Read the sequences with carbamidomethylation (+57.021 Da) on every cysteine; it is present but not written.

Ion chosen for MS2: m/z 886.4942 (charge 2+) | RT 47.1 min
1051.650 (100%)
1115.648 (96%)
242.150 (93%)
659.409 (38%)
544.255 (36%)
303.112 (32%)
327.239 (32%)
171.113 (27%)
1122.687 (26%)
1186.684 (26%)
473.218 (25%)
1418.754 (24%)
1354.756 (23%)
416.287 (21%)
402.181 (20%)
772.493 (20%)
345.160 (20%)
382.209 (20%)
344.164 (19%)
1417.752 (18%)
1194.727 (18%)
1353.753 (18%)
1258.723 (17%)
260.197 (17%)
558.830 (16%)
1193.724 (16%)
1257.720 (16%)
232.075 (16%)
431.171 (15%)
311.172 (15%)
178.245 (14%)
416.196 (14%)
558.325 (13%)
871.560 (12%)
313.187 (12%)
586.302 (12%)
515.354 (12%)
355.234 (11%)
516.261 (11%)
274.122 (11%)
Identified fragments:
| m/z | ion |
|---|---|
| 260.197 | y2 +LK |
| 416.287 | y4 +GV |
| 515.354 | y5 +V |
| 659.409 | y7 +GS |
| 772.493 | y8 +L |
| 871.560 | y9 +V |
| 1115.648 | y11 +PM[Oxidation] |
| 558.325 | y11 2+ |
| 1186.684 | y12 +A |
| 1257.720 | y13 +A |
| 1417.752 | y14 +C |
| 171.113 | b2 +LG |
| 242.150 | b3 +A |
| 355.234 | b4 +I |
| 586.302 | b6 +CA |
| 1051.650 | y11-CH4SO |
| 1122.687 | y12-CH4SO |
| 1193.724 | y13-CH4SO |
| 1353.753 | y14-CH4SO |
| 327.239 | a4 |
| 232.075 | internal CA |
| 274.122 | internal IC |
| 303.112 | internal CAA |
| 344.164 | internal PM[Oxidation]V |
| 345.160 | internal AIC |
| 402.181 | internal GAIC |
| 416.196 | internal AICA |
| 558.830 | y11 2+ isotope |
| 1194.727 | y13-CH4SO isotope |
| 1258.723 | y13 isotope |
| 1354.756 | y14-CH4SO isotope |
| 1418.754 | y14 isotope |
Peptide call: LGAICAAPM[Oxidation]VLGSVGVLK (near certain)
Modified residues: oxidation on M9; Molecular formula: C78H138N20O22S2; Calculated monoisotopic mass: 1770.9736 Da; Cleavages seen: 12 of 17

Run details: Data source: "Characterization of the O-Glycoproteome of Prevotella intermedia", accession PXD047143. Sample source (organism): Prevotella intermedia ATCC 25611 = DSM 20706. Sample details: strain: ATCC 25611. Enzyme: trypsin. Run on Orbitrap Fusion Lumos, fragmented with HCD.